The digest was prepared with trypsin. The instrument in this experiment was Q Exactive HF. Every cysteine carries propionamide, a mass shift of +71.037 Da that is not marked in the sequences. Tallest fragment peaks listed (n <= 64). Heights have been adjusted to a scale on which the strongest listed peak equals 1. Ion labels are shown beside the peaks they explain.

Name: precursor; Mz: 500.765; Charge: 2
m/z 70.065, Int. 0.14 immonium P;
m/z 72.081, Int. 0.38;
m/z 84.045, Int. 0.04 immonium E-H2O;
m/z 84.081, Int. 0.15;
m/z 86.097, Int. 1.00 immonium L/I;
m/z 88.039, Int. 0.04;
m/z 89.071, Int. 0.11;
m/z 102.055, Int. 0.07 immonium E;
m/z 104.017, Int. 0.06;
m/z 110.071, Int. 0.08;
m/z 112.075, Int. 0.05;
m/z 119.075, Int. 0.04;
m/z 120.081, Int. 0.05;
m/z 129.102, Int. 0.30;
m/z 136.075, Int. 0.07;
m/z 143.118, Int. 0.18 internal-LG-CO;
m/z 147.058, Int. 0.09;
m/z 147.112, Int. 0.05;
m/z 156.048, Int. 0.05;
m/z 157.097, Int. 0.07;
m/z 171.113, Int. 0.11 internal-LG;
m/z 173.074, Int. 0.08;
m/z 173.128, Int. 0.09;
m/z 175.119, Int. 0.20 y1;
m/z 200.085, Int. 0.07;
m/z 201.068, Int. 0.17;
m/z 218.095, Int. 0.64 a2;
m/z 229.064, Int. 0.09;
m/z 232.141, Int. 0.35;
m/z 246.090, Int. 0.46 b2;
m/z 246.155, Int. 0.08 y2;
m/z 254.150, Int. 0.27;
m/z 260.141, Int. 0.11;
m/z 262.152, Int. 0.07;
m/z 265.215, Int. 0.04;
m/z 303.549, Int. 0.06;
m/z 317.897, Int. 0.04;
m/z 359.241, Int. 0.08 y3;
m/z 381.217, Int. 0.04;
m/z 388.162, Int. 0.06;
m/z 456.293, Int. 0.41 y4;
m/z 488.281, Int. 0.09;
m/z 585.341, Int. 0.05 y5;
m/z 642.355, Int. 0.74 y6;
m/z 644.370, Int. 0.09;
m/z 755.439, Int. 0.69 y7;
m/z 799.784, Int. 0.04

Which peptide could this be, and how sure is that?
- ACLGEPLAR, near certain

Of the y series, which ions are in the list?
y1, y2, y3, y4, y5, y6 and y7.

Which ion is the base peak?
For m/z 86.097, the assignment is immonium L/I: the immonium ion of leucine or isoleucine.

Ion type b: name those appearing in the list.
b2.

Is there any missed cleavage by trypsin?
Zero missed sites.